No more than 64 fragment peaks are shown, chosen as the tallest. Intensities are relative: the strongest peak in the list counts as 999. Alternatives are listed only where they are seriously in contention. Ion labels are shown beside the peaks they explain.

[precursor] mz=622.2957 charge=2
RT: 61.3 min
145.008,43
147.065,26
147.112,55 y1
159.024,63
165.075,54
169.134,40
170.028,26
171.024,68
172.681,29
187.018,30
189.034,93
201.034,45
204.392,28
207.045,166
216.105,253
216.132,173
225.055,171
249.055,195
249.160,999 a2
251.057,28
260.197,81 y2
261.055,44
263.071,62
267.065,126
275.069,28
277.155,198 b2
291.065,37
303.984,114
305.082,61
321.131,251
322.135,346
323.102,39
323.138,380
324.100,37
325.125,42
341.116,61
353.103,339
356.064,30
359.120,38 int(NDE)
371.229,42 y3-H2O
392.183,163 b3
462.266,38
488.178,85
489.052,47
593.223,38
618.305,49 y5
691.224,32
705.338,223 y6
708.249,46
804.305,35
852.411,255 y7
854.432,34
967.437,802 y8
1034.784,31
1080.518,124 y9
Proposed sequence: YLDFSNDEIK (confidence 99%)
Formula: C56H82N12O20 | Monoisotopic mass: 1242.5768 Da | Mass error: +0.0 ppm | Share of listed intensity explained: 44% | Source protein: Peripherin-2 (prph2b, Q6PBN3) | Protein positions: 184-193 | Neutral mass: 1242.577 Da | Residues the ladder does not order: N6-E8

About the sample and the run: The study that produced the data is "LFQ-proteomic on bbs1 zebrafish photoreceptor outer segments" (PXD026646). The sample under study is from Danio rerio. Experimental condition: material: photoreceptor outer segments (retina); genotype: wild type sibling; time: adult, 5 months; extract: sucrose gradient enriched outer segments. Peptides were produced with trypsin as the protease. Acquisition: HCD on Q Exactive HF.